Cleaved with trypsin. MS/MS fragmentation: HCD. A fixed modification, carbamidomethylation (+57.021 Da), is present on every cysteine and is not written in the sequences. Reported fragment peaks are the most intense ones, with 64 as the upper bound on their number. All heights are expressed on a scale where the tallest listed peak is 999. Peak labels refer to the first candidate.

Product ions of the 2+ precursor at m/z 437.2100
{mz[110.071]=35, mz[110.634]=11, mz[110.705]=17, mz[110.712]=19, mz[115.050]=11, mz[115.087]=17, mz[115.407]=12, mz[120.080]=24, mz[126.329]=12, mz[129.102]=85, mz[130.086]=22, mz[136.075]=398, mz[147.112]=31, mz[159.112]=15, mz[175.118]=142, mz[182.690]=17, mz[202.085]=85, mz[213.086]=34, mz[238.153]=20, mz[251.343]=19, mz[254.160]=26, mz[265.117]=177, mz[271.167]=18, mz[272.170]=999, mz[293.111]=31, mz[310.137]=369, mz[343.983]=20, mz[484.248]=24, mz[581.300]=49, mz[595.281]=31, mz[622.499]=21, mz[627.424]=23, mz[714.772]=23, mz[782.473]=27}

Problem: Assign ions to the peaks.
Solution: 175.118 = y1+, 272.170 = y2+, 484.248 = y4+, 581.300 = y5+, 293.111 = b2+, 254.160 = y2-H2O+, 265.117 = a2+, 213.086 = internal PD, 310.137 = internal PPD, 136.075 = immonium Y

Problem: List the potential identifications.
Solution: YEPPDPR
Estimated confidence: 85%
Runners-up: none of these 15%

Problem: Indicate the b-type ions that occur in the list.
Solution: b2.

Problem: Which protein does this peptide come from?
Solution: CCR4-NOT transcription complex subunit 6 (CNOT6, Q9ULM6), residues 6 to 12.

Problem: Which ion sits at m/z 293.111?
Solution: That peak, m/z 293.111, is b2+: the first 2 residues (YE), charge 1+.

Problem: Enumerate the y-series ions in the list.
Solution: y1, y2, y4 and y5.